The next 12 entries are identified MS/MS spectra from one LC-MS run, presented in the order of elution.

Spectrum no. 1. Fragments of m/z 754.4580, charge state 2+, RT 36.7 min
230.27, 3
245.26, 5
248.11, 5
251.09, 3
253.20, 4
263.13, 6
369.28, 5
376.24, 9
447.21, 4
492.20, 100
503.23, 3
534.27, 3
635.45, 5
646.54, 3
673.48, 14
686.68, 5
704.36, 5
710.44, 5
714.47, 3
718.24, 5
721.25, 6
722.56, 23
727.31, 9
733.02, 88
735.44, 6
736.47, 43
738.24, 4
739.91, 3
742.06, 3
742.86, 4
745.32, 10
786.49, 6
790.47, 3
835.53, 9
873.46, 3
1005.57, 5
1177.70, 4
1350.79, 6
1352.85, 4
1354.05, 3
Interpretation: (tmt)-TTAK(ac)LSTSAK(tmt)
Chance of being right: 99%
Mass error: -0.6 ppm
Cleavages seen: 8 of 9
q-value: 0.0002
Residues the ladder does not order: T2-A3
Peak identities: 376.24 = y1, 447.21 = y2, 534.27 = y3, 635.45 = y4, 722.56 = y5, 835.53 = y6, 1005.57 = y7, 1177.70 = y9, 673.48 = b4, 786.49 = b5, 873.46 = b6, 704.36 = y5-H2O, 745.32 = parent-H2O^2

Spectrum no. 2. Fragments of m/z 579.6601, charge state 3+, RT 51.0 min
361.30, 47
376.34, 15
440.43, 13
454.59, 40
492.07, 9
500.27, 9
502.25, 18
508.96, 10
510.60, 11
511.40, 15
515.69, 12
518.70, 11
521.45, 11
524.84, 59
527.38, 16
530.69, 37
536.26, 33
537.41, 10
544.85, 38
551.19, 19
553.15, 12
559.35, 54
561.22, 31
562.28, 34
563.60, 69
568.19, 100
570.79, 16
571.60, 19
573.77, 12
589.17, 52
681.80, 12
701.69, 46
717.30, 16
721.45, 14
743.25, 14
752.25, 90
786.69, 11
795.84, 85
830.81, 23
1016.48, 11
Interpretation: (tmt)-HALK(ac)WIRPQTSE
Chance of being right: 99%
Mass error: +0.7 ppm
Cleavages seen: 8 of 11
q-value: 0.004
Residues the ladder does not order: H1-L3, P8-Q9
Peak identities: 561.22 = y5, 717.30 = y6, 1016.48 = y8, 508.96 = y8^2, 551.19 = b3, 721.45 = b4, 361.30 = b4^2, 454.59 = b5^2, 589.17 = b7^2, 701.69 = b9^2, 752.25 = b10^2, 795.84 = b11^2, 530.69 = b11^3, 573.77 = parent-H2O^3

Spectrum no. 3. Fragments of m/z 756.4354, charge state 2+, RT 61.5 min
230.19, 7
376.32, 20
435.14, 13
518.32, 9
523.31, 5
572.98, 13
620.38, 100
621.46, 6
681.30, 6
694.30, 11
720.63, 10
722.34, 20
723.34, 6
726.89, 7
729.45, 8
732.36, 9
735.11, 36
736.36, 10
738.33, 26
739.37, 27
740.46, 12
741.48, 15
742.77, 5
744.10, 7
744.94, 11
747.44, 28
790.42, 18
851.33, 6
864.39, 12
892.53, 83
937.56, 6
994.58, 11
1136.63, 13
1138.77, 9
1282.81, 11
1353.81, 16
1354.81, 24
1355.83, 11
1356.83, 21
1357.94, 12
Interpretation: (tmt)-GSGSGFK(ac)PFK(tmt)
Chance of being right: 99%
Mass error: +0.9 ppm
Cleavages seen: 7 of 9
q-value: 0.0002
Residues the ladder does not order: G1-S2, G3-S4
Peak identities: 376.32 = y1, 523.31 = y2, 620.38 = y3, 790.42 = y4, 937.56 = y5, 994.58 = y6, 1138.77 = y8, 518.32 = b4, 722.34 = b6, 892.53 = b7, 1136.63 = b9, 694.30 = a6, 864.39 = a7, 747.44 = parent-H2O^2, 621.46 = y3 M+1, 723.34 = b6 M+1

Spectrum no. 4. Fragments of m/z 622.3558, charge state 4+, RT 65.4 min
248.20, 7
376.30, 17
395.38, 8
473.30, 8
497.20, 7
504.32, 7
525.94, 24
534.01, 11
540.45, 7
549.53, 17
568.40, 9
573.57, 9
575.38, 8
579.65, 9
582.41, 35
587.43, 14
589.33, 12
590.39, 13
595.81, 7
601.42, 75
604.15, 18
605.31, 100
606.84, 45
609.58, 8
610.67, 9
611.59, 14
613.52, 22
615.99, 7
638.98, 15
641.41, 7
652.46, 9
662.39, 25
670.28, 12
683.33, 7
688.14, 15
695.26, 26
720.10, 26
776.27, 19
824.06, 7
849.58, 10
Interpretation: (tmt)-HLATHFNLLIGAEAQHQK(tmt)
Chance of being right: 99%
Mass error: -0.7 ppm
Cleavages seen: 11 of 17
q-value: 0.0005
Residues the ladder does not order: H1-T4, G11-E13, A14-Q15
Peak identities: 376.30 = y1, 504.32 = y2, 641.41 = y3, 549.53 = y8^2, 662.39 = y10^2, 776.27 = y12^2, 849.58 = y13^2, 652.46 = b4, 395.38 = b5^2, 525.94 = b7^2, 582.41 = b8^2, 638.98 = b9^2, 824.06 = b13^2, 573.57 = b14^3 or b8-H2O^2

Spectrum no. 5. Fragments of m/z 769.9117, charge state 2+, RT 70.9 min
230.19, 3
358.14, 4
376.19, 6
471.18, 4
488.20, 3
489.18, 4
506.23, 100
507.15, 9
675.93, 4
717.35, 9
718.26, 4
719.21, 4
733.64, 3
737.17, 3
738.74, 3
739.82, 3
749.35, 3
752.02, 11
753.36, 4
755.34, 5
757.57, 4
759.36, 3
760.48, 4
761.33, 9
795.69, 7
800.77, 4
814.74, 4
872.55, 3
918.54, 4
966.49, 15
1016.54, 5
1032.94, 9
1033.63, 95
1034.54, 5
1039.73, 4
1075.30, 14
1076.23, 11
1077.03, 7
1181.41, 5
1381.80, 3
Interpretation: (tmt)-QLNK(ac)YDPFSR
Chance of being right: 99%
Mass error: -0.2 ppm
Cleavages seen: 5 of 9
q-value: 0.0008
Residues the ladder does not order: N3-K4, P7-R10
Peak identities: 506.23 = y4, 1181.41 = y9, 358.14 = b1, 471.18 = b2, 755.34 = b4, 918.54 = b5, 1033.63 = b6, 488.20 = y4-H2O, 489.18 = y4-NH3, 1016.54 = b6-NH3, 507.15 = y4 M+1, 1034.54 = b6 M+1

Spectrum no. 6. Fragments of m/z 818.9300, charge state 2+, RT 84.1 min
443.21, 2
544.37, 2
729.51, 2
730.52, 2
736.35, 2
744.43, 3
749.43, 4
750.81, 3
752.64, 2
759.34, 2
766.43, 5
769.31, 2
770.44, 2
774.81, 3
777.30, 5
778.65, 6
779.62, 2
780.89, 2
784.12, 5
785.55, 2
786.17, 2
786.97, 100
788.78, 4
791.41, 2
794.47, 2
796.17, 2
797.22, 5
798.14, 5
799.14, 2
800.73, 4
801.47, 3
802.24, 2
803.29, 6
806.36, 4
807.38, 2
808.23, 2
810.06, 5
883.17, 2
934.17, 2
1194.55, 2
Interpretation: (tmt)-NVTWVM(ox)VNLC(cam)R
Chance of being right: 90%
Mass error: +1.6 ppm
Cleavages seen: 2 of 10
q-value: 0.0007
Residues the ladder does not order: N1-V2, T3-W4, V5-R11
Peak identities: 1194.55 = y9, 730.52 = b4, 791.41 = y6-NH3, 801.47 = a5, 810.06 = parent-H2O^2

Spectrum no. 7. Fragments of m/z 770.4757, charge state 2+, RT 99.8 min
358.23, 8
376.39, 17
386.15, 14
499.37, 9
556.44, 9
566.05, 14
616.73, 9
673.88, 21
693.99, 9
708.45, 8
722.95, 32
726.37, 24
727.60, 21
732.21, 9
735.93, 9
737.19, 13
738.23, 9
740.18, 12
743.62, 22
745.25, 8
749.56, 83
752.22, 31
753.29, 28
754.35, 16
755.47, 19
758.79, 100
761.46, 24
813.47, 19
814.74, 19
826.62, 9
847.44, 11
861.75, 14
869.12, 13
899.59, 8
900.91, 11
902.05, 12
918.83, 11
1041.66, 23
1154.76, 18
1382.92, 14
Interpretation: (tmt)-GVLGK(ac)SPLSALAR
Chance of being right: 90%
Mass error: +1.4 ppm
Cleavages seen: 5 of 12
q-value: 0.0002
Residues the ladder does not order: G1-V2, P7-R13
Peak identities: 814.74 = y8, 1041.66 = y10, 1154.76 = y11, 386.15 = b2, 499.37 = b3, 556.44 = b4, 726.37 = b5, 813.47 = b6, 708.45 = b5-H2O, 358.23 = a2, 761.46 = parent-H2O^2

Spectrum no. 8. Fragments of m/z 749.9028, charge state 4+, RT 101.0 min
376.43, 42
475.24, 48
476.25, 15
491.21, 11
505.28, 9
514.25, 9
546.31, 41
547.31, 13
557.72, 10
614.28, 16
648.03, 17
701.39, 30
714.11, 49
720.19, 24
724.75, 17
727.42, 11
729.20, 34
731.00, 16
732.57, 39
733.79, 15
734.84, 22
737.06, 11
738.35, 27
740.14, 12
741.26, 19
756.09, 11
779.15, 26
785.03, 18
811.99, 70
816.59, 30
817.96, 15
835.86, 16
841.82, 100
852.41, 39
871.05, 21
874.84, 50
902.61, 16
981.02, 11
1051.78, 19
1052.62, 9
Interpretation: (tmt)-DQTDDQVTIDSALATQK(ac)YSVAVK(tmt)
Chance of being right: 90%
Mass error: +2.2 ppm
Cleavages seen: 9 of 22
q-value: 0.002
Residues the ladder does not order: D1-S11, Q16-K17, S19-A21
Peak identities: 376.43 = y1, 475.24 = y2, 732.57 = y5, 648.03 = y9^2, 740.14 = y11^2, 724.75 = b11^2, 816.59 = b13^2, 852.41 = b14^2, 902.61 = b15^2, 1051.78 = b17^2, 546.31 = y3 or a3, 476.25 = y2 M+1

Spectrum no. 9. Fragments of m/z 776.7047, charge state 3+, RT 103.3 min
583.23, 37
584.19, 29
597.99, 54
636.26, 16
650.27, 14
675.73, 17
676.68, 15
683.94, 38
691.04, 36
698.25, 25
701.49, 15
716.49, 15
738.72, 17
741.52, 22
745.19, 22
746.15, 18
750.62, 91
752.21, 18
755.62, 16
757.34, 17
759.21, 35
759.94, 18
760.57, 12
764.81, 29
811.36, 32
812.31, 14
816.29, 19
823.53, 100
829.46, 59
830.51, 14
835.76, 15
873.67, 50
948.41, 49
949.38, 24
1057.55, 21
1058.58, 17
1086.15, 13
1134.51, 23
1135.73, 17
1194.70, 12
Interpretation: (tmt)-LNWGEPMHWHLDMYNR
Chance of being right: 99%
Mass error: -0.4 ppm
Cleavages seen: 7 of 15
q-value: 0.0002
Residues the ladder does not order: L1-E5, P6-M7, M13-R16
Peak identities: 583.23 = y4, 698.25 = y5, 811.36 = y6, 948.41 = y7, 1134.51 = y8, 636.26 = y9^2, 750.62 = y11^2, 829.46 = b5, 1057.55 = b7, 1194.70 = b8, 597.99 = b8^2, 691.04 = b9^2, 759.21 = b10^2, 873.67 = b12^2, 812.31 = y6 M+1, 830.51 = b5 M+1, 949.38 = y7 M+1, 1058.58 = b7 M+1

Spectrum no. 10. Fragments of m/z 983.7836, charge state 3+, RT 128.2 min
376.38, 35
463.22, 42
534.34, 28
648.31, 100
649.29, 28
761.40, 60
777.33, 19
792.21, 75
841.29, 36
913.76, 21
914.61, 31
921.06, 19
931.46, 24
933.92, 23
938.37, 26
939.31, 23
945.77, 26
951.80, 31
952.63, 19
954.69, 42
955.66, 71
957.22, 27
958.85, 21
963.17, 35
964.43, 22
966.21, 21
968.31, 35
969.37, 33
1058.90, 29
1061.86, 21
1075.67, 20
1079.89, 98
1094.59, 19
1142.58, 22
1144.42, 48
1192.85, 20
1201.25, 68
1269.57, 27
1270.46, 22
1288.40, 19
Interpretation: (ac)-MEDMNEYSNIEEFAEGSK(ac)INASK(tmt)
Chance of being right: 99%
Mass error: +1.1 ppm
Cleavages seen: 13 of 22
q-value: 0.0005
Residues the ladder does not order: M1-M4, Y7-S8, N9-I10, E11-E15
Peak identities: 376.38 = y1, 463.22 = y2, 534.34 = y3, 648.31 = y4, 761.40 = y5, 931.46 = y6, 1075.67 = y8, 841.29 = y13^2, 954.69 = y15^2, 1079.89 = y17^2, 1144.42 = y18^2, 1201.25 = y19^2, 792.21 = b6, 1269.57 = b10, 966.21 = b16^2, 1142.58 = b19-H2O^2, 649.29 = y4 M+1, 1270.46 = b10 M+1

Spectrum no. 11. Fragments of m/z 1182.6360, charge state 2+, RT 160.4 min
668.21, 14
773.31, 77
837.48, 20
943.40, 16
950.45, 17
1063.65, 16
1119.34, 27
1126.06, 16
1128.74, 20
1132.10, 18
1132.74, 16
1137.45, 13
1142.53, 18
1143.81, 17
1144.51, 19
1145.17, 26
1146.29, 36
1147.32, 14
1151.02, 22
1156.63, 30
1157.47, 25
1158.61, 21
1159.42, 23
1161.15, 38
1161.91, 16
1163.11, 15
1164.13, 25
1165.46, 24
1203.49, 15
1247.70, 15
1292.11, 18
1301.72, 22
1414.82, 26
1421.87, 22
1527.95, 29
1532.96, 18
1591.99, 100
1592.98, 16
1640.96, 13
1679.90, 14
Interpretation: (tmt)-DQANDGLSSALLILYLDSAR
Chance of being right: 90%
Mass error: +1.6 ppm
Cleavages seen: 8 of 19
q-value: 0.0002
Residues the ladder does not order: D1-D5, G6-L7, A10-L11, Y15-R20
Peak identities: 837.48 = y7, 950.45 = y8, 1063.65 = y9, 1247.70 = y11, 668.21 = y12^2, 1421.87 = y13, 1591.99 = y15, 773.31 = b5, 943.40 = b7, 1301.72 = b11, 1414.82 = b12, 1527.95 = b13, 1640.96 = b14, 1592.98 = y15 M+1

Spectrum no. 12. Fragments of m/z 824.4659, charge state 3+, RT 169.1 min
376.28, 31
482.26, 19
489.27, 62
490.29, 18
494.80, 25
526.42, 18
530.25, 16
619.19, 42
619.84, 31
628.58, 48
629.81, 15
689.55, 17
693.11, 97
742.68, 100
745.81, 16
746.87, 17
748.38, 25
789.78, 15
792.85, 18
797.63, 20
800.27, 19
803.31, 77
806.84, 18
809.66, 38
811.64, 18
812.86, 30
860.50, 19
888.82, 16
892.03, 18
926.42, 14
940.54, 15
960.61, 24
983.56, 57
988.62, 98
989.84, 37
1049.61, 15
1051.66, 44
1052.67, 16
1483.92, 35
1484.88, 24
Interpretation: (tmt)-TWFYITTIEVPDSSILK(tmt)
Chance of being right: 90%
Mass error: -0.3 ppm
Cleavages seen: 6 of 16
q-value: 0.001
Residues the ladder does not order: T1-I5, T6-I8, P11-S13, S14-L16
Peak identities: 376.28 = y1, 689.55 = y4, 988.62 = y7, 494.80 = y7^2, 940.54 = b5, 628.58 = b8^2, 693.11 = b9^2, 1483.92 = b10, 742.68 = b10^2, 892.03 = b13^2, 926.42 = b14-H2O^2, 489.27 = y2 or a2, 1484.88 = b10 M+1

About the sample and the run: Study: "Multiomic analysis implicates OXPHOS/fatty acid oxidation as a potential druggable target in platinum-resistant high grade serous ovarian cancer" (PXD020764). The material is from Homo sapiens. Cell lysates digested, acetyl-lysine peptides enriched with an antibody, TMT-10plex labelled with a pooled bridge channel, analysed by LC-MS/MS on an Orbitrap Fusion. Experimental condition: material: cells; health: high grade serous ovarian cancer; extract: acetyl-lysine peptide enrichment (acetylome); multiplexed conditions: cell line pairs (platinum-sensitive and resistant), carboplatin 8 h, 24 h or vehicle, plus bridge channel. Protease: trypsin. MS2 spectra: CID, acquired on Orbitrap Fusion. Expect fragment mass errors of up to 0.5 m/z.